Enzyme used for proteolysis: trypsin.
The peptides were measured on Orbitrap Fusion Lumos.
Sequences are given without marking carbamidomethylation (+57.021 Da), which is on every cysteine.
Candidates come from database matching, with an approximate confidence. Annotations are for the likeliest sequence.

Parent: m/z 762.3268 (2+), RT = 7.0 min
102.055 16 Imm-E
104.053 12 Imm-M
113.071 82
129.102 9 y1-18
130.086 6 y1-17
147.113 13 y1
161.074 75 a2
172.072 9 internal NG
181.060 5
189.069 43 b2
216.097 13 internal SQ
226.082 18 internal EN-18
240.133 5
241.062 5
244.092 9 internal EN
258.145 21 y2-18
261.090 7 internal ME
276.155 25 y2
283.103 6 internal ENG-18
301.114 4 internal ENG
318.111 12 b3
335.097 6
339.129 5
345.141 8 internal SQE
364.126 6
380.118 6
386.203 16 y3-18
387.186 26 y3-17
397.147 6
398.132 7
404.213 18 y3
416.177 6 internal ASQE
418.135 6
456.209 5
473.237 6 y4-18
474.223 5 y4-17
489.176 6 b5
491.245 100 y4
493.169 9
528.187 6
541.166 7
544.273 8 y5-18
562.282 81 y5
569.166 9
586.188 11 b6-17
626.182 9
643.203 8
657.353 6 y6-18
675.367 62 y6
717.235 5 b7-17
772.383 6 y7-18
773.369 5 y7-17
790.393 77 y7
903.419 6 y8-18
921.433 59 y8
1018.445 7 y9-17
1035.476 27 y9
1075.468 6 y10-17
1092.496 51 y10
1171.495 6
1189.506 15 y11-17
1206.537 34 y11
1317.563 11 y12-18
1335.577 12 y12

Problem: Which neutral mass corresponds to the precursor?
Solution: 1522.639 Da, from (m/z − 1.00728) × 2.

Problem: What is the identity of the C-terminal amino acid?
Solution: Lysine, K.

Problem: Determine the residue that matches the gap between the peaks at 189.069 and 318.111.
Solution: Subtraction gives 129.042, which matches the residue mass of glutamate (E) (129.043).

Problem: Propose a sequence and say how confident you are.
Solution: GMENGNMDLASQEK (almost certain, 99%)

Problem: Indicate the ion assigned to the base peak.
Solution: The identity of the m/z 491.245 peak is y4: the last 4 residues (SQEK), charge 1+.

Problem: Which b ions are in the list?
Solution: b2, b3 and b5.

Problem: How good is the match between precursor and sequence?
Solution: The deviation from the calculated m/z of 762.3269 is -0.1 ppm.

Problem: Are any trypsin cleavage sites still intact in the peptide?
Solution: Zero missed sites.